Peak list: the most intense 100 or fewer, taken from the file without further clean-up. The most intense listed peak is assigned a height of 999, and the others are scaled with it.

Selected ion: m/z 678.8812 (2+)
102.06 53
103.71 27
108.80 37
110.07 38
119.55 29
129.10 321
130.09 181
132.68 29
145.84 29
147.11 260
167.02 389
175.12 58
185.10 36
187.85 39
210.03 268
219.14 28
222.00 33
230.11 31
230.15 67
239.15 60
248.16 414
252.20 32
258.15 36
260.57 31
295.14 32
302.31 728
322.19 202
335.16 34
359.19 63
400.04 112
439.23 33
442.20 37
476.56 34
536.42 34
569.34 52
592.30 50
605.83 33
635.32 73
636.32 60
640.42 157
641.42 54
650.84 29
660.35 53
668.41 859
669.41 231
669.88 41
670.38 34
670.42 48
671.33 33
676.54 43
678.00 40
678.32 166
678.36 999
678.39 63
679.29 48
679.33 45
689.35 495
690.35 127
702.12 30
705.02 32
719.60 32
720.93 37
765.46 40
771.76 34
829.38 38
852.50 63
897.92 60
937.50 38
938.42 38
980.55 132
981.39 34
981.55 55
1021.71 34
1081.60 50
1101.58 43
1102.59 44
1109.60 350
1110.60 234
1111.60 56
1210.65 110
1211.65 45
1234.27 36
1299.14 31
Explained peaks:
y1 +K 147.11
y2 +T 248.16
y5 +SQE 592.30
y6 +P 689.35
y10 1101.58
b5 569.34
b6 +V 668.41
b7 +P 765.46
b8 +S 852.50
b9 +Q 980.55
b10 +E 1109.60
b11 +T 1210.65
b11^2 605.83
y1-18 129.10
y1-17 130.09
y2-18 230.15
y3-18 359.19
y6-18 671.33
b2-17 239.15
b4-17 439.23
a6 640.42
a10 1081.60
prec-18^2 669.88
internal-PSQE 442.20
imm E 102.06
a6 13C 641.42
b6 13C 669.41
prec-18^2 13C 670.38
b6 13C2 670.42
y6 13C 690.35
b9 13C 981.55
y10 13C 1102.59
b10 13C 1110.60
b10 13C2 1111.60
b11 13C 1211.65
Candidate sequences:
1. VRAELVPSQETK (prob. 99%)
Chemical formula: C58H101N17O20
Theoretical neutral mass: 1355.7409 Da
Mass error: +5.1 ppm
Bond coverage: 8 of 11
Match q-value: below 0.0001
Source protein: Nuclear autoantigenic sperm protein (NASP, Q2T9P4)
Protein's organism: Bos taurus

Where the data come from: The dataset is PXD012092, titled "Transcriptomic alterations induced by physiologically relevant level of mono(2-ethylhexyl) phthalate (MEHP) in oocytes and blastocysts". Species: Bos taurus. Sample conditions: material: in vitro matured oocytes (pool of 200). Enzymatic digestion was performed using trypsin. The measurements were made on Q Exactive.